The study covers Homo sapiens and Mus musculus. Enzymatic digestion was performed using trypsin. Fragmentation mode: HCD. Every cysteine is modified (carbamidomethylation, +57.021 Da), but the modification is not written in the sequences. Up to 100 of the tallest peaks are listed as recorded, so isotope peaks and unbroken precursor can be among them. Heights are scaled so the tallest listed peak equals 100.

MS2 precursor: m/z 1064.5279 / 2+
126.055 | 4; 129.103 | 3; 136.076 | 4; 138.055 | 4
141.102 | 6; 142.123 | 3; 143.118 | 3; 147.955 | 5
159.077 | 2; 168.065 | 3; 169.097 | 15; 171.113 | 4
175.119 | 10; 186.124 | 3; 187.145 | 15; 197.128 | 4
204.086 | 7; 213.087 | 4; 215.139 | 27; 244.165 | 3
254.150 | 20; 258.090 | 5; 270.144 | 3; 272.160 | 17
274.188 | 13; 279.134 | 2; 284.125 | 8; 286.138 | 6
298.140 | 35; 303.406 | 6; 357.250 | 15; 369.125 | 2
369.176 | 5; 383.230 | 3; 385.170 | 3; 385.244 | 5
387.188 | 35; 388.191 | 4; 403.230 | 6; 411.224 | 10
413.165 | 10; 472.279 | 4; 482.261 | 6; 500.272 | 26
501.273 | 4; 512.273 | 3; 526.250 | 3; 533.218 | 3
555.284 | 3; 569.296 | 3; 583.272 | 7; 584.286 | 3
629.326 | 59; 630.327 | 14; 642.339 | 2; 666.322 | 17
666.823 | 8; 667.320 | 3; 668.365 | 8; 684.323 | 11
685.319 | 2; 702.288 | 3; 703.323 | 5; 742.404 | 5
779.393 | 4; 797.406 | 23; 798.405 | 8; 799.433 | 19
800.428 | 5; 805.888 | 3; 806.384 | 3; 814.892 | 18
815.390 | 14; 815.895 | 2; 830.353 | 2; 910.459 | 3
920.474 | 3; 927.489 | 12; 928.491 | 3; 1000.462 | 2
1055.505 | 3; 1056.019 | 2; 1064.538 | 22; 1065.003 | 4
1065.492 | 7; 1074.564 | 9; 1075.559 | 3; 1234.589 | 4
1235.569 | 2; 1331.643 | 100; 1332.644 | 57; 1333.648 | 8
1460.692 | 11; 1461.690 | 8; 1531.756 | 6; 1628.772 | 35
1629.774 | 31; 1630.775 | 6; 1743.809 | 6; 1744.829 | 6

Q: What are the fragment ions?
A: 175.12 is y1, 274.19 is y2, 403.23 is y3, 629.33 is y5, 742.40 is y6, 799.43 is y7, 927.49 is y8, 1074.56 is y9, 1234.59 is y10, 1331.64 is y11, 666.32 is y11++, 1460.69 is y12, 1628.77 is y14, 814.89 is y14++, 1743.81 is y15, 215.14 is b2, 272.16 is b3, 385.24 is b4, 500.27 is b5, 668.37 is b7, 797.41 is b8, 910.46 is y8-NH3, 805.89 is y14-H2O++, 197.13 is b2-H2O, 254.15 is b3-H2O, 482.26 is b5-H2O, 779.39 is b8-H2O, 187.15 is a2, 244.17 is a3, 357.25 is a4, 472.28 is a5, 141.10 is internal PA-CO, 143.12 is internal GL-CO, 159.08 is internal TG, 169.10 is internal PA, 171.11 is internal GL, 213.09 is internal DP, 258.09 is internal PC, 284.13 is internal DPA, 286.14 is internal GLD, 298.14 is internal PAE, 387.19 is internal TGLD, 413.17 is internal DPAE, 533.22 is internal PCFQ, 702.29 is internal PAEPCF, 703.32 is internal PCFQGL, 388.19 is internal TGLD M+1, 501.27 is b5 M+1, 630.33 is y5 M+1, 666.82 is y11++ M+1, 667.32 is y11++ M+2, 798.41 is b8 M+1, 806.38 is y14-H2O++ M+1, 815.39 is y14++ M+1, 815.90 is y14++ M+2, 928.49 is y8 M+1, 1075.56 is y9 M+1, 1332.64 is y11 M+1, 1333.65 is y11 M+2, 1461.69 is y12 M+1, 1629.77 is y14 M+1, 1630.78 is y14 M+2

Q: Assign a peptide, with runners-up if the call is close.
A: ITGLDPAEPCFQGLPEEVR, probability 99%

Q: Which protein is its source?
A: Pancreatic lipase-related protein 2 (Pnliprp2, P17892, Mus musculus), residues 204 to 222.

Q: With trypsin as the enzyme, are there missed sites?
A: None present.